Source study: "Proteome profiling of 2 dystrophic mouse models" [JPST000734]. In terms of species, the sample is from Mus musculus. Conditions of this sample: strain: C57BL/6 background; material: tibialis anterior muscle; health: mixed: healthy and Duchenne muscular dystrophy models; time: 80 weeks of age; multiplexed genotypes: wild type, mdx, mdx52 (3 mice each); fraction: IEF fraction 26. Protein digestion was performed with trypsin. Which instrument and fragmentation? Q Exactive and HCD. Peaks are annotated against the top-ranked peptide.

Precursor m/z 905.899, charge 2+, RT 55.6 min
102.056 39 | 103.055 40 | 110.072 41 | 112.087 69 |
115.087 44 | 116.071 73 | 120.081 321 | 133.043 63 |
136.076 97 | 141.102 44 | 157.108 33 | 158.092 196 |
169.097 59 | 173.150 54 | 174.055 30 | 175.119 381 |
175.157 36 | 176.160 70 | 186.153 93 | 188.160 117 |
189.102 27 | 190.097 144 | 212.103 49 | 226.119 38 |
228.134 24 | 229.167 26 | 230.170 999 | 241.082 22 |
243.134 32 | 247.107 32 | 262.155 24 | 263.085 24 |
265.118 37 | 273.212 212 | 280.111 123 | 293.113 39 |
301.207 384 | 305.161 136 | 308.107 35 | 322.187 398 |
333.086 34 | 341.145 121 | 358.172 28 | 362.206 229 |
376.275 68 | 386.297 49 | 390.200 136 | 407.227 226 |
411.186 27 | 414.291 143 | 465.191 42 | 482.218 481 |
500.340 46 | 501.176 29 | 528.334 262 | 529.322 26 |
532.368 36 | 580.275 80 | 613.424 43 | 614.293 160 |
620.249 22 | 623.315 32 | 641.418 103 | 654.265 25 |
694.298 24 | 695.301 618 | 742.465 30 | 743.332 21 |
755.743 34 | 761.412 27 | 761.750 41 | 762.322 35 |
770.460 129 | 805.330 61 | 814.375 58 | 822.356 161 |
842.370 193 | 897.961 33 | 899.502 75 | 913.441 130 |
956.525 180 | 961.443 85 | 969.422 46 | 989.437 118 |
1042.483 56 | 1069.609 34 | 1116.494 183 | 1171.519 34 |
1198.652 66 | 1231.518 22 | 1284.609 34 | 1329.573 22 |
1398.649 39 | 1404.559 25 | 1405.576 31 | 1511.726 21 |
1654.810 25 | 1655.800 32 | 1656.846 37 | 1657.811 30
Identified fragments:
112.09,immonium R-17
120.08,immonium F
133.04,immonium C(cam)
157.11,y1-18
158.09,y1-17
175.12,y1
226.12,internal PAG
230.17,intact tag
305.16,y2-17
322.19,y2
333.09,internal GDC[+57.0215]
341.15,internal PAGD
362.21,a1
390.20,b1
465.19,y3-17
482.22,y3
501.18,internal PAGDC[+57.0215]
580.28,b2
654.27,y5
695.30,b3
805.33,y7-17
814.38,a4
822.36,y7
842.37,b4
961.44,a5
969.42,y8
989.44,b5
1116.49,y9
1231.52,y10
1329.57,b9
1404.56,y11-17
Ranking:
- [+229.1629]-C[+57.0215]W[+3.9949]DFFPAGDC[+57.0215]FR, probability 90%
Chemical formula: C79[13C]4H112N19[15N]O22S2 | Matched intensity: 54% | Bonds covered: 9 of 11 | Residues whose order the peaks leave open: P6-A7, G8-D9